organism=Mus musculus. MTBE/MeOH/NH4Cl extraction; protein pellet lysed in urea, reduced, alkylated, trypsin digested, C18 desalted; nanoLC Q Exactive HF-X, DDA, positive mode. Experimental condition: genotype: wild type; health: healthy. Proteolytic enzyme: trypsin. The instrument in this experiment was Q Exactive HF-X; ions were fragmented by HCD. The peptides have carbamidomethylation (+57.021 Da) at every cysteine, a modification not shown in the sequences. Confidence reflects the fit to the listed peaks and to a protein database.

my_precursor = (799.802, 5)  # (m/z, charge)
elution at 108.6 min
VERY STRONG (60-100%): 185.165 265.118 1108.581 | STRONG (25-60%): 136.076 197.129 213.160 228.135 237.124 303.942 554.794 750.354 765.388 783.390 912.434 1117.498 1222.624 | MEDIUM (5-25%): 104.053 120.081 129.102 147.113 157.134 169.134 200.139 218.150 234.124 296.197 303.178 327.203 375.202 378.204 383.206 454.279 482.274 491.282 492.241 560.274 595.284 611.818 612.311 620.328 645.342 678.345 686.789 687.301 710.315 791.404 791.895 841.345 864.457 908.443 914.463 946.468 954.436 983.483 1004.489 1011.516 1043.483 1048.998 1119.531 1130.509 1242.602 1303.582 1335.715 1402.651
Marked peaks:
- 147.113: y1
- 218.150: y2
- 491.282: y5
- 620.328: y6
- 783.390: y7
- 912.434: y8
- 1043.483: y9
- 1130.509: y10
- 750.354: y19³⁺
- 213.160: b2
- 327.203: b3
- 129.102: y1-H2O
- 200.139: y2-H2O
- 765.388: y7-H2O
- 946.468: b16-H2O²⁺
- 185.165: a2
- 375.202: int(LNF)
- 104.053: imm(M)
- 120.081: imm(F)
- 136.076: imm(Y)
Possible identities:
- VLNFILQHVTYTSTEYYLHKVDTVSMEYESSVAK - 0.90
Mods: none | Formula: C182H276N42O57S | Explained intensity: 34% | Bonds covered: 11 of 33 | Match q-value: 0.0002 | From protein: Beta-1,4 N-acetylgalactosaminyltransferase 2 (B4galnt2, Q09199) | Residues: 208-241 | Species: Mus musculus | Observed mass: 3993.974 Da
Further peaks fit a co-eluting peptide: TYINPFVSFIDQR/2 at m/z 800.42, with b2 265.118, y2 303.178, b3 378.204, y7 864.457, y9 1108.581, y10 1222.624